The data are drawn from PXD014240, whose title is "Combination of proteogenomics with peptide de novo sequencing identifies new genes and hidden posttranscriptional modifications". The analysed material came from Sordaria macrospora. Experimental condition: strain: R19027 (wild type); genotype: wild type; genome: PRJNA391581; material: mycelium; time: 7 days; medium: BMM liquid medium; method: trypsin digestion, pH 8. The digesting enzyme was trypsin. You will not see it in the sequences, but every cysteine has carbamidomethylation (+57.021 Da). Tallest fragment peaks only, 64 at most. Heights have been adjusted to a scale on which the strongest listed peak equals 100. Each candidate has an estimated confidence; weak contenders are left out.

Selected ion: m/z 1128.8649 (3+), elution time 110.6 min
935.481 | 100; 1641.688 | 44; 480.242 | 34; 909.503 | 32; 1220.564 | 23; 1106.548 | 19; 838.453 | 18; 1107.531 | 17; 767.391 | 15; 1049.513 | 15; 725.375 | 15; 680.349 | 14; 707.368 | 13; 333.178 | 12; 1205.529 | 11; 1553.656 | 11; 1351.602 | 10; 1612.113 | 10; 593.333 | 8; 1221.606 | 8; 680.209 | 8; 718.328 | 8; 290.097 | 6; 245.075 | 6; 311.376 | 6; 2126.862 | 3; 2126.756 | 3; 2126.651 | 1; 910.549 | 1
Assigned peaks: internal ED = 245.075, internal SSD = 290.097, y3 = 333.178, y4 = 480.242, y5 = 593.333, y6 = 680.349, b8-H2O = 707.368, b8 = 725.375, y7 = 767.391, b9 = 838.453, b10 = 909.503, y9 = 935.481, y10 = 1049.513, y11 = 1106.548
First choice: SEGPLAGILAYTEDEVVSSDMNGNPASSIFDAK
Confidence: 90%
Mods: none
Precursor error: +0.4 ppm
Cleavages seen: 11 of 32
Protein: Glyceraldehyde-3-phosphate dehydrogenase (GPD, Q8WZN0)
Protein positions: 265-297
Taxon: Sordaria macrospora
Measured neutral mass: 3383.573 Da
Specificity: one end was not made by the enzyme